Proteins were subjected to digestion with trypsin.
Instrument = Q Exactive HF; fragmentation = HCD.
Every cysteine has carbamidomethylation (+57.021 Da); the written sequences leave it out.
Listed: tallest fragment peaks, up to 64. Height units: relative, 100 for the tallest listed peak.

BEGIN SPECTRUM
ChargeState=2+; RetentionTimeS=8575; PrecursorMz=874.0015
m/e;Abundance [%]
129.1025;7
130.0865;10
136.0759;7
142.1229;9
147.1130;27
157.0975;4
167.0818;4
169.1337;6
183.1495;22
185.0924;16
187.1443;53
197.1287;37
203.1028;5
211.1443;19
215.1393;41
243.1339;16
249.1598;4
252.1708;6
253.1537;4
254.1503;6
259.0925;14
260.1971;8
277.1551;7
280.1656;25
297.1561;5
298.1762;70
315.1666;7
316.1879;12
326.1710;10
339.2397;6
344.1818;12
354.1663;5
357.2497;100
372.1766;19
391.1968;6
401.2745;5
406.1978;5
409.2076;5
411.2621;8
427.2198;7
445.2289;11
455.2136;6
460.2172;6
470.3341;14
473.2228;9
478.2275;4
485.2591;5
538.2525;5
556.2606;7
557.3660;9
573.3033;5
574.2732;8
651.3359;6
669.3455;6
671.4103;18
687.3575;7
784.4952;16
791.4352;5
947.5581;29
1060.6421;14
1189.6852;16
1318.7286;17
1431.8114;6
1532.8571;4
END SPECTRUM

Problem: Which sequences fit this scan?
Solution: ITTLEEIYLNSLPIK [high, 99%]

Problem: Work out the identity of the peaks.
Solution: y(1)-H2O at 129.1025, y(1)-NH3 at 130.0865, imm. Y at 136.0759, y(1) at 147.1130, int(LP-CO) at 183.1495, int(TT-H2O) at 185.0924, a(2) at 187.1443, b(2)-H2O at 197.1287, int(TT) at 203.1028, int(LP) at 211.1443, b(2) at 215.1393, int(LE) at 243.1339, int(IY-CO) at 249.1598, int(EE) at 259.0925, y(2) at 260.1971, int(IY) at 277.1551, int(LNS-H2O) at 297.1561, b(3)-H2O at 298.1762, int(LNS) at 315.1666, b(3) at 316.1879, int(TLE-H2O) at 326.1710, y(3)-H2O at 339.2397, int(TLE) at 344.1818, int(LEE-H2O) at 354.1663, y(3) at 357.2497, int(LEE) at 372.1766, int(YLN) at 391.1968, int(EIY) at 406.1978, b(4)-H2O at 411.2621, int(TTLE) at 445.2289, y(4) at 470.3341, int(TLEE) at 473.2228, int(YLNS) at 478.2275, int(LEEI) at 485.2591, y(5) at 557.3660, b(6)-H2O at 669.3455, y(6) at 671.4103, b(6) at 687.3575, y(7) at 784.4952, y(8) at 947.5581, y(9) at 1060.6421, y(10) at 1189.6852, y(11) at 1318.7286, y(12) at 1431.8114, y(13) at 1532.8571

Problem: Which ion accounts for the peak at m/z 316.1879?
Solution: That peak, m/z 316.1879, is b(3): the first 3 residues (ITT), charge 1+.